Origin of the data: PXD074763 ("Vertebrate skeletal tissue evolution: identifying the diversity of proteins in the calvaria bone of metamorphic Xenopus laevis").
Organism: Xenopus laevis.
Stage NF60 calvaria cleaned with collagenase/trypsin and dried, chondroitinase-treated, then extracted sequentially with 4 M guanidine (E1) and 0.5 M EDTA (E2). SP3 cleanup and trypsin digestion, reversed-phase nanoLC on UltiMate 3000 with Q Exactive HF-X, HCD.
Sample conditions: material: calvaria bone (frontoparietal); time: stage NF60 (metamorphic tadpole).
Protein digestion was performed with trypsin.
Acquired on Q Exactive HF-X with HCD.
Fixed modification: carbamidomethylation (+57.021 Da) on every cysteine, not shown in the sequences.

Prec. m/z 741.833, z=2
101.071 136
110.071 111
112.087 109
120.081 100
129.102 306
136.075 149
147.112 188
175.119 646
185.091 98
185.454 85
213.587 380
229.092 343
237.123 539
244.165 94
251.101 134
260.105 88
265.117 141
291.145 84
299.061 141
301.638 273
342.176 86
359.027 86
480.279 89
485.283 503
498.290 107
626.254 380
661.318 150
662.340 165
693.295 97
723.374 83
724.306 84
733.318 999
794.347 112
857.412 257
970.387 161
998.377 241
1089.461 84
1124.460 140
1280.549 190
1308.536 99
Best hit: NNIFDENEPNVR and a sodium ion in place of a proton (+21.982 Da), position not fixed by the fragments (30%)
Peaks accounted for: p-NH3++ at 733.318; y(1)+ at 175.119; y(4)+ at 485.283; b(5)+ at 626.254; b(2)+ at 229.092; y(7)+ at 857.412; b(8)+ at 998.377; a(11)+ at 1280.549; a(8)+ at 970.387; y(9)-NH3+ at 1124.460; immonium R-NH3 at 112.087; immonium F at 120.081; b(11)+ at 1308.536; b(3)+ at 342.176